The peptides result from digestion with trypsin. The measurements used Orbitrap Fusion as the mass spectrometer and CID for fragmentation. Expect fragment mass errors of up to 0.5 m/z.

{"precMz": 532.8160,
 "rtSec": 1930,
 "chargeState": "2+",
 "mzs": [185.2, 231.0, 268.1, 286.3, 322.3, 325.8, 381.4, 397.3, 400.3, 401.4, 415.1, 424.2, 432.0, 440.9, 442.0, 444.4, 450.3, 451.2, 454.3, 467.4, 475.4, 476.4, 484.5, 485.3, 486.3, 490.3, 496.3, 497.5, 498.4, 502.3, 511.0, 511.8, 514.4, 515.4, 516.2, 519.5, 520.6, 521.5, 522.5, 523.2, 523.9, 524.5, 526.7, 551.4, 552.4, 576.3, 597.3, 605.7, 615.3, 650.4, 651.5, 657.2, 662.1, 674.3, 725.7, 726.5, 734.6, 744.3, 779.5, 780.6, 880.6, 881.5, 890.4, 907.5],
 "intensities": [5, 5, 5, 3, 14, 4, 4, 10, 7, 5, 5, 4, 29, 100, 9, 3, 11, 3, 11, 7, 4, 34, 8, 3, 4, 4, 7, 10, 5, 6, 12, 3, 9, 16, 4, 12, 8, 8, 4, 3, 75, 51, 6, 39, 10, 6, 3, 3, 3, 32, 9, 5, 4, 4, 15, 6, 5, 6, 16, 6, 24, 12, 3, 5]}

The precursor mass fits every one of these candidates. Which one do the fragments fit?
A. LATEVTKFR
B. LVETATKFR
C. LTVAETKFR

The answer is A.

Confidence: 0.99
Labelled peaks:
185.2 → b2+
286.3 → b3+
322.3 → y2+
325.8 → y5++
397.3 → b4-H2O+
432.0 → y7-H2O++
440.9 → y7++
450.3 → y3+
451.2 → y3+ iso1
476.4 → y8++
496.3 → b5-H2O+
514.4 → b5+
523.9 → precursor-H2O++
551.4 → y4+
552.4 → y4+ iso1
597.3 → b6-H2O+
615.3 → b6+
650.4 → y5+
651.5 → y5+ iso1
779.5 → y6+
780.6 → y6+ iso1
880.6 → y7+
881.5 → y7+ iso1